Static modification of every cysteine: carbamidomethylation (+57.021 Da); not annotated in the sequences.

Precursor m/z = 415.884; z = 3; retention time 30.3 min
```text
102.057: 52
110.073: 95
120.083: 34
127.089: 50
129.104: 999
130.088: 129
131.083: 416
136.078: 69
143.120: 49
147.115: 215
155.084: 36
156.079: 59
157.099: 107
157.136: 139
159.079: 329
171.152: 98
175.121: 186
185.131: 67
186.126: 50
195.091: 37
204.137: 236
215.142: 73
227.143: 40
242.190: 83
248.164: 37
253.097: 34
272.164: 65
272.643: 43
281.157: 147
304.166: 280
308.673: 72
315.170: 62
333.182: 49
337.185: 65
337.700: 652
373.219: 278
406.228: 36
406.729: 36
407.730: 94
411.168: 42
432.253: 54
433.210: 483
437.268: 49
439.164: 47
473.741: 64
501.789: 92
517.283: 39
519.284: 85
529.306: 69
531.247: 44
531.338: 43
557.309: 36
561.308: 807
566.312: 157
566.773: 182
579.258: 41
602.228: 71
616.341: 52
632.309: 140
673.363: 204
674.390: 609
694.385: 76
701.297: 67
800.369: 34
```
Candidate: IADDHYVVEGK (90%)
PTMs: none
Formula: C55H84N14O19
Monoisotopic mass: 1244.6037 Da
Bond coverage: 8 of 10
From protein: Putative magnesium efflux pump (yhdP, A0A2X0RRQ0)
Position in protein: 355-365
Taxon: Brochothrix thermosphacta
Neutral mass: 1244.630 Da
Order not shown by the fragments: D4-H5, Y6-V7
Explained peaks:
- y_1 +K, 147.115
- y_2 +G, 204.137
- y_3 +E, 333.182
- y_4 +V, 432.253
- y_6 +YV, 694.385
- y_8^2 +DH, 473.741
- y_10^2 +AD, 566.773
- b_2 +IA, 185.131
- y_1-H2O, 129.104
- y_1-NH3, 130.088
- y_2-H2O, 186.126
- y_3-H2O, 315.170
- a_2, 157.136
- a_3, 272.164
- E immonium, 102.057
- H immonium, 110.073
- Y immonium, 136.078

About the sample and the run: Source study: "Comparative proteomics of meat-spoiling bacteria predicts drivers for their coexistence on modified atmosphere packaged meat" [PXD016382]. Sample details: material: bacterial cells; medium: meat simulation medium; time: exponential growth phase. Proteins were subjected to digestion with trypsin. MS instrument: Q Exactive HF-X | fragmentation: HCD.